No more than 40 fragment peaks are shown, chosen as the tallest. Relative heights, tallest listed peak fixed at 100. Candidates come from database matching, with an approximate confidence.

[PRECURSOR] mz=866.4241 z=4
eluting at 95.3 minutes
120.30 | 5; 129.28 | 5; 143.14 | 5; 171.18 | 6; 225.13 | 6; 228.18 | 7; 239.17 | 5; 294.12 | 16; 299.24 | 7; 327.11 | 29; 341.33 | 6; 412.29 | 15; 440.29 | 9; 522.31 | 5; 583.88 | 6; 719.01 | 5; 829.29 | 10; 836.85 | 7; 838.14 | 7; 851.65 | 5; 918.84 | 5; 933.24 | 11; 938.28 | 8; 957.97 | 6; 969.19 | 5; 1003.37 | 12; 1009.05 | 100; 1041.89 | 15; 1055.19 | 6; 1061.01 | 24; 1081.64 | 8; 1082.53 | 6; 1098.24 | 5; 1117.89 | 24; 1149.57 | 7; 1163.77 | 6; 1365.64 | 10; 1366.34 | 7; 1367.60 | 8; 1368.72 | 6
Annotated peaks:
- F immonium, 120.30
- a2, 143.14
- b2, 171.18
- y2, 294.12
- b4, 341.33
- a5, 412.29
- b5, 440.29
- b24^3 or y15^2, 829.29
- y26^3, 933.24
- y17^2, 938.28
- y29^3, 1041.89
Suggested sequence: IGLGVPEGGRDFAFGDAFPHEALMDQLGGVDFK
Estimated probability: 60%
Measured neutral mass: 3461.667 Da

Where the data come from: The specimen is from Methylorubrum extorquens PA1. Sample conditions: strain: PA1; material: bacterial cells. The protein sample was treated with trypsin for digestion. Which instrument and fragmentation? Orbitrap Fusion and HCD. Fragment m/z values are accurate only to about 0.5.